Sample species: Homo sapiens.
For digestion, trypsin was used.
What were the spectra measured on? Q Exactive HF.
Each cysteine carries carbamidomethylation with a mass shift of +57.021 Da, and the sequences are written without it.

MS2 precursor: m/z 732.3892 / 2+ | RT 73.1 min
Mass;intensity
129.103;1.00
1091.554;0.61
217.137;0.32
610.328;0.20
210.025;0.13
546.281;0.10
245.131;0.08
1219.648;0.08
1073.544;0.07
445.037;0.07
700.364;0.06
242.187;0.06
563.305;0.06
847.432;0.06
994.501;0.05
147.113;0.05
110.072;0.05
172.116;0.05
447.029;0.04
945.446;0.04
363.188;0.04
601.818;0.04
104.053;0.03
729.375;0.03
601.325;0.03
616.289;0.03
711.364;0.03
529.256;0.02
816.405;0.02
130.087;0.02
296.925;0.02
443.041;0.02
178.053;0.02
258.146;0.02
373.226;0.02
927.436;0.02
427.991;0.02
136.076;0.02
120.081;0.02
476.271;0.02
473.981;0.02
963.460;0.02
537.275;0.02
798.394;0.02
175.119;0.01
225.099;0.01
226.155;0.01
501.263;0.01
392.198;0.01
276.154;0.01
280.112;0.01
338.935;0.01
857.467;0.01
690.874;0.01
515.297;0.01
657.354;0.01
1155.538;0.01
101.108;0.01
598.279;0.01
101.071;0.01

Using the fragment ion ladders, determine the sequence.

The 2+ precursor ion, m/z 732.3892, has neutral mass 1462.764 Da.

y series (read from the C-terminus; start 19.018, water plus a proton):
y1 147.113: +128.095 = K
y2 276.154: +129.041 = E
y3 363.188: +87.034 = S
y4 476.271: +113.083 = L/I
y5 563.305: +87.034 = S
y6 700.364: +137.059 = H
y7 847.432: +147.068 = F
y8 994.501: +147.069 = F
y9 1091.554: +97.053 = P
y10 1219.648: +128.094 = K
Last y ion to whole peptide (MH+): 244.12 = a gap that could be F + P, or L/I + M

From the N-terminus, the b series, with one proton (1.007) as its origin:
b2 245.131: +244.124 = a gap that could be F + P, or L/I + M
b3 373.226: +128.095 = K

From these steps alone: <gap 244.124>KPFFHSLSEK. Any L could be I.

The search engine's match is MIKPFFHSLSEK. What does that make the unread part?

The gap of 244.124 is MI, calculated 244.125.
Calculated mass 1462.764 Da; observed 1462.764 Da.

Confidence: very strong, 99%
Fragment ions:
* 147.113 = y1
* 276.154 = y2
* 363.188 = y3
* 476.271 = y4
* 563.305 = y5
* 700.364 = y6
* 847.432 = y7
* 994.501 = y8
* 1091.554 = y9
* 546.281 = y9(2+)
* 1219.648 = y10
* 610.328 = y10(2+)
* 245.131 = b2
* 373.226 = b3
* 129.103 = y1-H2O
* 130.087 = y1-NH3
* 258.146 = y2-H2O
* 1073.544 = y9-H2O
* 537.275 = y9-H2O(2+)
* 601.325 = y10-H2O(2+)
* 601.818 = y10-NH3(2+)
* 217.137 = a2
* 225.099 = int. HS
* 226.155 = int. KP
* 242.187 = int. IK
* 392.198 = int. PFF
* 529.256 = int. PFFH
* 616.289 = int. PFFHS
* 729.375 = int. PFFHSL
* 101.108 = imm K
* 104.053 = imm M
* 110.072 = imm H
* 120.081 = imm F